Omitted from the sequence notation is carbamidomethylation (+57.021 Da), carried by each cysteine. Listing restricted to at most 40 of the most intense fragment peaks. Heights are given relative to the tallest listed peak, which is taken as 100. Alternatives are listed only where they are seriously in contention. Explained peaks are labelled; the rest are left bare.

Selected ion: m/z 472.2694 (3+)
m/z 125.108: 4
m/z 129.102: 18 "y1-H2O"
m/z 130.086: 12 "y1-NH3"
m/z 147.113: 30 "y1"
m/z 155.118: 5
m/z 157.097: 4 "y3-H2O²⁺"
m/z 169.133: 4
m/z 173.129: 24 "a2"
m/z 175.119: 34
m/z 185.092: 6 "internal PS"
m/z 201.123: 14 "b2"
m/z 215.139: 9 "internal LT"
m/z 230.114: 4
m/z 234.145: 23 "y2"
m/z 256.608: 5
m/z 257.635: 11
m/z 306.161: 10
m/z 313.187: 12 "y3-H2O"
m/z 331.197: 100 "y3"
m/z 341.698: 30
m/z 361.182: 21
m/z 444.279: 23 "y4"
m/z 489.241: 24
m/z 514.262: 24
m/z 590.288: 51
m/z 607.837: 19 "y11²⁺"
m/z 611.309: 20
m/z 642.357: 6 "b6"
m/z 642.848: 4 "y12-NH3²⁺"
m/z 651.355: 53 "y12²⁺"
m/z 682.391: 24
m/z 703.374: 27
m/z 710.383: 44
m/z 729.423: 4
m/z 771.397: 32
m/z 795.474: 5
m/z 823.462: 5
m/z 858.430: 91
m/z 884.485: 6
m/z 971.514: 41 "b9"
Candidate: LSGDRLTLDIPSK - almost certain
Mods: none; Elemental formula: C61H107N17O21; Theoretical neutral mass: 1413.7827 Da; Matched intensity: 45%; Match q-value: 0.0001; From protein: non-reducing end alpha-L-arabinofuranosidase (abfA, A0A0H3C6Q9); Location: 496-508; Species: Caulobacter vibrioides; Observed mass: 1413.786 Da
Probably co-isolated: LERDPVITQADR (3+, m/z 471.59): y1 175.12, y3 361.18, y4 489.24, b4 514.26, y5 590.29, y6 703.37, b6 710.38, b7 823.46

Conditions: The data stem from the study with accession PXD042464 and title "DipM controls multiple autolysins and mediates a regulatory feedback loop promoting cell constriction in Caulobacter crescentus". Sample origin: Caulobacter vibrioides. The enzyme used for digestion was trypsin. Run on Q Exactive Plus, fragmented with HCD.